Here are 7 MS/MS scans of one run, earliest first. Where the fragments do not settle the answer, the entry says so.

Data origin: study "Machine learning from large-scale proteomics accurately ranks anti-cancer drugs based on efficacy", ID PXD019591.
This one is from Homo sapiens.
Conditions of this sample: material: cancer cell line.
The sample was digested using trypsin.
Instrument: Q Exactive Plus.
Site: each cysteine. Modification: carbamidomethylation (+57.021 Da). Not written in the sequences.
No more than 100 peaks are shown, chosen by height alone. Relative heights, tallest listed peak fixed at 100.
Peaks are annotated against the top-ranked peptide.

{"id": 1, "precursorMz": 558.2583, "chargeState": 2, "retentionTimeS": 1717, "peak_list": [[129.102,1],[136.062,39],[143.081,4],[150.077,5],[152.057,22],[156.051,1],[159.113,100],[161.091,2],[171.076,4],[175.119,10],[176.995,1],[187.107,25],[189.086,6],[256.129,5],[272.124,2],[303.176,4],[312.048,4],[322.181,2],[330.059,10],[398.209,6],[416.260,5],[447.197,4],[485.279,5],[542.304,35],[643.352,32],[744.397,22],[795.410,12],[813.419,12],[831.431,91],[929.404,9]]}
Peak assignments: y1 = 175.119 | y2 = 303.176 | y3 = 416.260 | y8 = 929.404 | b2 = 187.107 | y4-H3PO4 = 485.279 | y5-H3PO4 = 542.304 | y6-H3PO4 = 643.352 | y6-H3PO4(2+) = 322.181 | y7-H3PO4 = 744.397 | y8-H3PO4 = 831.431 | b3-H2O = 256.129 | a2 = 159.113 | internal ST-CO = 161.091 | internal ST-H2O = 171.076 | internal ST = 189.086
Peptide call: SVSTTGS[Phospho]LQR - 98%
Share of listed intensity explained: 74%
Bond coverage: 4 of 9
From protein: CLIP-associating protein 1 (CLASP1, Q7Z460)
Position in protein: 588-597
Species: Homo sapiens
Residues the ladder does not order: S1-V2, S3-S7

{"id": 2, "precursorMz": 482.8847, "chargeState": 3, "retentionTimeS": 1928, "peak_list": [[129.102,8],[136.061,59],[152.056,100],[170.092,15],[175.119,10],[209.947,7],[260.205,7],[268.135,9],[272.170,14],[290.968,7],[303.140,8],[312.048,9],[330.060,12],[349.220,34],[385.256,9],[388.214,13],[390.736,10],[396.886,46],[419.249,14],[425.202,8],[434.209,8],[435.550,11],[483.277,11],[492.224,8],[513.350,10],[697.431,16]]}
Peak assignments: y1 = 175.119 | y2 = 272.170 | y3 = 385.256 | y4 = 513.350 | y6 = 697.431 | y6(2+) = 349.220 | y7-H3PO4(2+) = 390.736
Peptide call: TS[Phospho]AQTT[Phospho]PSKIPR - 45% or T[Phospho]SAQTT[Phospho]PSKIPR - 25% or TSAQT[Phospho]T[Phospho]PSKIPR - 10% or TS[Phospho]AQT[Phospho]TPSKIPR - 5%
The site of the modification is ambiguous.
From protein: Centrosomal protein 43 (CEP43, O95684)
Position in protein: 165-176
Species: Homo sapiens

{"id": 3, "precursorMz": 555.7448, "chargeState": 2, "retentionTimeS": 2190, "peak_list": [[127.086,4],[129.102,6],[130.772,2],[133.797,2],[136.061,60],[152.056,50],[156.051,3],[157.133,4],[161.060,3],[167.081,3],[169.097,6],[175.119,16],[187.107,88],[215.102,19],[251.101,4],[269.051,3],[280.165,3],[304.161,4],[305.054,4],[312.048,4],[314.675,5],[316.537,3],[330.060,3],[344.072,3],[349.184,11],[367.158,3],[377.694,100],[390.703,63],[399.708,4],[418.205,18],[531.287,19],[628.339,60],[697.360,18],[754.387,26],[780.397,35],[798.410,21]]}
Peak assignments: y1 = 175.119 | y2 = 304.161 | y3 = 418.205 | y4 = 531.287 | y5 = 628.339 | y5(2+) = 314.675 | b2 = 215.102 | y6-H3PO4 = 697.360 | y6-H3PO4(2+) = 349.184 | y7-H3PO4 = 798.410 | y7-H3PO4(2+) = 399.708 | a2 = 187.107 | internal TS[Phospho] = 269.051
Peptide call: DVTS[Phospho]PINER - 99%
Share of listed intensity explained: 42%
Bond coverage: 6 of 8
From protein: Ankyrin repeat and SAM domain-containing protein 3 (ANKS3, Q6ZW76)
Position in protein: 317-325
Species: Homo sapiens
Residues the ladder does not order: D1-V2, T3-S4

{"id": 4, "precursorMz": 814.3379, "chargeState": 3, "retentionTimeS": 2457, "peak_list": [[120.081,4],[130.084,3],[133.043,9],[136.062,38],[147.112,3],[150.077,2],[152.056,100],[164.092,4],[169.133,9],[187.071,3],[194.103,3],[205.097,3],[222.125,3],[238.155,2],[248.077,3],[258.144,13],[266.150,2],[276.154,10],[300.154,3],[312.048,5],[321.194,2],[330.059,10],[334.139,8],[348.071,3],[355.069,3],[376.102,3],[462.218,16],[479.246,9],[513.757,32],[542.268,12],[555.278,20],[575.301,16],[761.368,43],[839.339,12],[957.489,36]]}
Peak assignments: y1 = 147.112 | y2 = 276.154 | y4 = 462.218 | y5 = 575.301 | y7 = 761.368 | y9 = 957.489 | y9(2+) = 479.246 | y1-NH3 = 130.084 | y2-H2O = 258.144 | y10-H3PO4(2+) = 513.757 | b7-H2O = 839.339 | internal GE = 187.071 | internal GEI = 300.154 | C(cam) immonium = 133.043
Peptide call: EM[Oxidation]EHNTVCAAGTS[Phospho]PVGEIGEEK - 85%
Share of listed intensity explained: 46%
Bond coverage: 6 of 21
From protein: Protein SON (SON, P18583)
Position in protein: 1544-1565
Species: Homo sapiens
Residues the ladder does not order: E1-S13, P14-V15, G16-E17, G19-E20

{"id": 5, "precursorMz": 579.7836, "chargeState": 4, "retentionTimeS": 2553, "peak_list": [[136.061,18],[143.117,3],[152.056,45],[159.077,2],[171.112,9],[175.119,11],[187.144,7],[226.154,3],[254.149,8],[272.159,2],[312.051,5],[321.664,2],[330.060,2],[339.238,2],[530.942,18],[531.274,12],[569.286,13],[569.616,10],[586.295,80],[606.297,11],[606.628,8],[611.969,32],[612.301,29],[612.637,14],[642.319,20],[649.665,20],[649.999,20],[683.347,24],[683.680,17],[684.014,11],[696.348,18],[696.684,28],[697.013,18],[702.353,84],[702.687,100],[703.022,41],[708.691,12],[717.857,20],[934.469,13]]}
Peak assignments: y1 = 175.119 | y6 = 642.319 | y6(2+) = 321.664 | y10(2+) = 586.295 | b2 = 171.112 | b3 = 272.159 | y13-H3PO4(2+) = 717.857 | b3-H2O = 254.149 | a2 = 143.117
Peptide call: IGTLQDRPPS[Phospho]PFREPPGSER - 90%
Share of listed intensity explained: 20%
Bond coverage: 5 of 19
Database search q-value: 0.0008
From protein: Pleckstrin homology-like domain family B member 1 (PHLDB1, Q86UU1)
Position in protein: 395-414
Species: Homo sapiens
Residues the ladder does not order: I1-G2, L4-S10, P11-E14, P15-E19

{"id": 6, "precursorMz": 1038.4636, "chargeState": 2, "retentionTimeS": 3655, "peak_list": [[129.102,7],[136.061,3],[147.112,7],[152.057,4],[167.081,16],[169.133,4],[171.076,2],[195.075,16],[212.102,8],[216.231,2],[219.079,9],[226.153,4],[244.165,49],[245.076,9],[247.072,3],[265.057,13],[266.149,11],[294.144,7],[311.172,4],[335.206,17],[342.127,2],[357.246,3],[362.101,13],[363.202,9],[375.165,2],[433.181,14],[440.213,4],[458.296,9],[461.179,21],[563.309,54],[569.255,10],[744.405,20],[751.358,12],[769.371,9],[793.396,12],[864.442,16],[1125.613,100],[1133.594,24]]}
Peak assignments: y1 = 147.112 | y2 = 244.165 | y3 = 357.246 | y4 = 458.296 | y10 = 1125.613 | y10(2+) = 563.309 | y14(2+) = 793.396 | b2 = 247.072 | b3 = 362.101 | y1-H2O = 129.102 | y2-H2O = 226.153 | y14-H3PO4(2+) = 744.405 | a2 = 219.079 | internal PN = 212.102 | internal DE = 245.076 | internal PS[Phospho] = 265.057 | internal VPN = 311.172 | internal DEP = 342.127 | internal PNVE = 440.213 | internal PS[Phospho]PV = 461.179 | internal PNVEE = 569.255
Peptide call: DMDEPS[Phospho]PVPNVEEVTLPK - 90%
Share of listed intensity explained: 68%
Bond coverage: 8 of 17
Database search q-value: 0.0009
From protein: SWI/SNF complex subunit SMARCC2 (SMARCC2, Q8TAQ2)
Position in protein: 342-359
Species: Homo sapiens
Residues the ladder does not order: D1-M2, P5-V8, P9-V14

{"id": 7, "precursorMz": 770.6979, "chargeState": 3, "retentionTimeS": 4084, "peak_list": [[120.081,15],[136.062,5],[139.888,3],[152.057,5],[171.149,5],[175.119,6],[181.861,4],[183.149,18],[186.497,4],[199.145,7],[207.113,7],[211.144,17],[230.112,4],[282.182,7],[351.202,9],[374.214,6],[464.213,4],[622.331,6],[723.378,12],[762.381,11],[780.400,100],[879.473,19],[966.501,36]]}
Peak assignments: y1 = 175.119 | y3 = 374.214 | y5 = 622.331 | y6 = 723.378 | y7 = 780.400 | y8 = 879.473 | y9 = 966.501 | b4 = 464.213 | a2 = 207.113 | internal PL-CO = 183.149 | internal PL = 211.144 | internal TQ = 230.112 | internal PLA = 282.182 | F immonium = 120.081
Peptide call: SFTQSS[Phospho]PTFPLASVGTTFAQR - 55% or SFTQSSPT[Phospho]FPLASVGTTFAQR - 15% or SFTQS[Phospho]SPTFPLASVGTTFAQR - 10%
The site of the modification is ambiguous.
From protein: RNA-binding protein 20 (RBM20, Q5T481)
Position in protein: 493-513
Species: Homo sapiens